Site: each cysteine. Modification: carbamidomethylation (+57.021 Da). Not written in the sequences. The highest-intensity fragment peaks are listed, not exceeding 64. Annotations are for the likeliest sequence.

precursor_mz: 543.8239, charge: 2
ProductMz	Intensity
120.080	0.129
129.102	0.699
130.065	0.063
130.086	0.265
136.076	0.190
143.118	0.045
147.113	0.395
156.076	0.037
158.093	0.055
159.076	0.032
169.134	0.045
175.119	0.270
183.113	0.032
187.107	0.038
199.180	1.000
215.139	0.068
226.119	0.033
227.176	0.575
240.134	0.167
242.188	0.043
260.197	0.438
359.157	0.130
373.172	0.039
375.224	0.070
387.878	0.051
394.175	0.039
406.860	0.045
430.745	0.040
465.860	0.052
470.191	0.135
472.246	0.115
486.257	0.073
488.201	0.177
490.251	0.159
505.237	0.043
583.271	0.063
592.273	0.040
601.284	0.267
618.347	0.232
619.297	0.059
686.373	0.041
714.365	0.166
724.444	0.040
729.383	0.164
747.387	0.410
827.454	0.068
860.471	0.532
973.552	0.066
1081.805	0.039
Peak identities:
* 147.113 = y_1
* 260.197 = y_2
* 375.224 = y_3
* 490.251 = y_4
* 618.347 = y_5
* 747.387 = y_6
* 860.471 = y_7
* 430.745 = y_7++
* 973.552 = y_8
* 227.176 = b_2
* 827.454 = b_7
* 129.102 = y_1-H2O
* 130.086 = y_1-NH3
* 242.188 = y_2-H2O
* 472.246 = y_4-H2O
* 729.383 = y_6-H2O
* 199.180 = a_2
* 359.157 = internal-KDD
* 373.172 = internal-EKD
* 486.257 = internal-IEKD
* 488.201 = internal-EKDD
Possible identities:
#1 LLIEKDDLK (very strong)
Chemical formula: C49H87N11O16 | Calculated monoisotopic mass: 1085.6332 Da | Mass error: +0.0 ppm | Cleavages seen: 8 of 8 | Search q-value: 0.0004 | Neutral mass: 1085.633 Da | Residues whose order the peaks leave open: none

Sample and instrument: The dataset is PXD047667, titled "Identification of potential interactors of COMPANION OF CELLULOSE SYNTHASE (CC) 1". The biological source of the sample is Arabidopsis thaliana. Sample details: material: seedlings; time: 10 days growth; medium: liquid half-strength Murashige and Skoog with 1% sucrose; extract: microsomal fraction, anti-GFP immunoprecipitation. Proteins were digested with trypsin. How were the spectra acquired? On Q Exactive HF, using HCD.